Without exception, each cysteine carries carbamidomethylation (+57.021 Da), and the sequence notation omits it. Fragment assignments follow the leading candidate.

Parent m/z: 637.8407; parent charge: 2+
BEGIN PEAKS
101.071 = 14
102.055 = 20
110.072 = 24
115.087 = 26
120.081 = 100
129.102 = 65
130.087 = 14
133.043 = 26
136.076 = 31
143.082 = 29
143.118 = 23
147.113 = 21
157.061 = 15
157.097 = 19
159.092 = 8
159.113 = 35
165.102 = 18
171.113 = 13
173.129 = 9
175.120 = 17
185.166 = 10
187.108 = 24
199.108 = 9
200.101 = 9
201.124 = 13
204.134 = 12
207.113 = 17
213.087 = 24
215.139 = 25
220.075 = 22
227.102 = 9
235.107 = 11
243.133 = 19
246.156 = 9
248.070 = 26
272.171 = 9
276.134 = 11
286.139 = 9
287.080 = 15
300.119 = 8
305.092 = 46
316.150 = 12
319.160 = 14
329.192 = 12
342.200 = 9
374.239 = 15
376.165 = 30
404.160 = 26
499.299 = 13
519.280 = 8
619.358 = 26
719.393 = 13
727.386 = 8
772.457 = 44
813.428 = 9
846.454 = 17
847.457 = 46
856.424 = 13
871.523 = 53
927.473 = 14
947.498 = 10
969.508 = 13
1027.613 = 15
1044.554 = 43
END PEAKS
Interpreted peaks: 129.102 y1-H2O | 130.087 y1-NH3 | 133.043 a1 | 147.113 y1 | 220.075 a2 | 248.070 b2 | 286.139 internal GDL | 287.080 b3-H2O | 305.092 b3 | 342.200 internal DLL | 374.239 y3 | 376.165 a4 | 404.160 b4 | 772.457 y7 | 871.523 y8 | 1027.613 y10
Candidates, best first:
1) CSGVVGDLLNIK	99%
Molecular formula: C54H95N15O18S; Intensity explained: 33%; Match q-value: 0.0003; Source protein: Retinol dehydrogenase 8 (NEMVEDRAFT_v1g165005, A7S0P8); Residues: 83-94; Neutral mass: 1273.667 Da; Order taken from the database: C1-S2, G6-L9, N10-I11

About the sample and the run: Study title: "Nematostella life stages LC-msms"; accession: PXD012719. Biological source: Nematostella vectensis. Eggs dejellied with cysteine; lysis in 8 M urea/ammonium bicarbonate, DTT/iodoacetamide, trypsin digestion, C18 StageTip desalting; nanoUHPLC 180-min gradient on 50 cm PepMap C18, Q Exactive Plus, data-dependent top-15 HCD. Proteolysis: trypsin. The software merged each recognised isotope cluster into one peak at charge 1.